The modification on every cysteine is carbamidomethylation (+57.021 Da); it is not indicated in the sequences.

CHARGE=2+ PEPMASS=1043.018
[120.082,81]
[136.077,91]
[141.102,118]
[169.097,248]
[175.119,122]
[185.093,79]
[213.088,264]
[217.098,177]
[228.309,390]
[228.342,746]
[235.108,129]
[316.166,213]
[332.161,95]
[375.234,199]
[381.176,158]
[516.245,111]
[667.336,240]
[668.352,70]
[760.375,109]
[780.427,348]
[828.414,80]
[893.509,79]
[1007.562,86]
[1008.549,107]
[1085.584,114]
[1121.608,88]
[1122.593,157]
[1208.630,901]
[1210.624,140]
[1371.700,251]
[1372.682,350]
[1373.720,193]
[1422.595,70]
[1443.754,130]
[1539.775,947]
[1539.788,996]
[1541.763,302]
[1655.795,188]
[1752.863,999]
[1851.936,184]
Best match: FSVPDPAYSNNILYESIR (secure, 99%)
PTMs: none
Formula: C95H141N23O30
Explained intensity: 41%
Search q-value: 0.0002
Taxon: Kingella kingae
Neutral mass: 2084.021 Da
Order not shown by the fragments: F1-S2, V3-D5, P6-A7, Y14-E15, S16-I17
Peak identities:
[120.082,81] immonium F
[136.077,91] immonium Y
[141.102,118] ?
[169.097,248] ?
[175.119,122] y1+
[185.093,79] ?
[213.088,264] ?
[217.098,177] b2-H2O+
[228.309,390] ?
[228.342,746] ?
[235.108,129] b2+
[316.166,213] b3-H2O+
[332.161,95] internal PAY
[375.234,199] y3+
[381.176,158] internal PDPA
[516.245,111] ?
[667.336,240] y5+
[668.352,70] ?
[760.375,109] ?
[780.427,348] y6+
[828.414,80] ?
[893.509,79] y7+
[1007.562,86] y8+
[1008.549,107] ?
[1085.584,114] ?
[1121.608,88] y9+
[1122.593,157] ?
[1208.630,901] y10+
[1210.624,140] ?
[1371.700,251] y11+
[1372.682,350] ?
[1373.720,193] ?
[1422.595,70] ?
[1443.754,130] ?
[1539.775,947] y13+
[1539.788,996] ?
[1541.763,302] ?
[1655.795,188] ?
[1752.863,999] ?
[1851.936,184] ?

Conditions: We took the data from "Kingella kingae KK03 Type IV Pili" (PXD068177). The specimen is from Kingella kingae PYKK081. Conditions of this sample: strain: KK03; genotype: wild type; material: purified type IV pili; medium: chocolate agar. The protein sample was treated with trypsin for digestion. Spectra from Orbitrap Exploris 480.